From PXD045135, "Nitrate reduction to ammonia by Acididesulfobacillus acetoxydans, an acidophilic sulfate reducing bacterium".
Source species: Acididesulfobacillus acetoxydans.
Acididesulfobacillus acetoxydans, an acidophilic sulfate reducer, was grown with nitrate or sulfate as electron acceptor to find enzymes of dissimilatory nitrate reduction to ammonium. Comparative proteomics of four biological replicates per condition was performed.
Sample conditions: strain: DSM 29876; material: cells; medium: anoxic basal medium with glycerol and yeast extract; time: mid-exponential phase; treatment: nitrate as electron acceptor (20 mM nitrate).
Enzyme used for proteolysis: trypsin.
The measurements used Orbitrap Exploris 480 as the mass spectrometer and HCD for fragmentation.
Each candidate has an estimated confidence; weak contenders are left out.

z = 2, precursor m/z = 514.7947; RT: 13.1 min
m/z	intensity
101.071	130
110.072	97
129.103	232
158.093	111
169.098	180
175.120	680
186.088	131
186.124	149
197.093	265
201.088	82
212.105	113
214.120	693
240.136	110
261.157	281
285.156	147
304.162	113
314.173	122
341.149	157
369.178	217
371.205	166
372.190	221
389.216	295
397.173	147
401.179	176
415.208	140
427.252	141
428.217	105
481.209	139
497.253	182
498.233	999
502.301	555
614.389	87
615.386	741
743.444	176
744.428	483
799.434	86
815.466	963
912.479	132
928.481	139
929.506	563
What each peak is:
261.157,y(2)
389.216,y(3)
502.301,y(4)
615.386,y(5)
744.428,y(6)
815.466,y(7)
929.506,y(8)
214.120,b(2)
285.156,b(3)
129.103,y(1)-H2O
371.205,y(3)-H2O
372.190,y(3)-NH3
912.479,y(8)-NH3
197.093,b(2)-NH3
397.173,b(4)-NH3
186.124,a(2)
158.093,int. NA-CO
186.088,int. NA
201.088,int. AE
314.173,int. AEL
428.217,int. NAEL
101.071,immonium Q
Best candidate: VNAELLQNK
Match probability: 99%
Monoisotopic mass: 1027.5662 Da
Mass error: +8.4 ppm
Intensity explained: 63%
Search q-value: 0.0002
Protein's organism: Acididesulfobacillus acetoxydans
Observed mass: 1027.575 Da
Order not shown by the fragments: N8-K9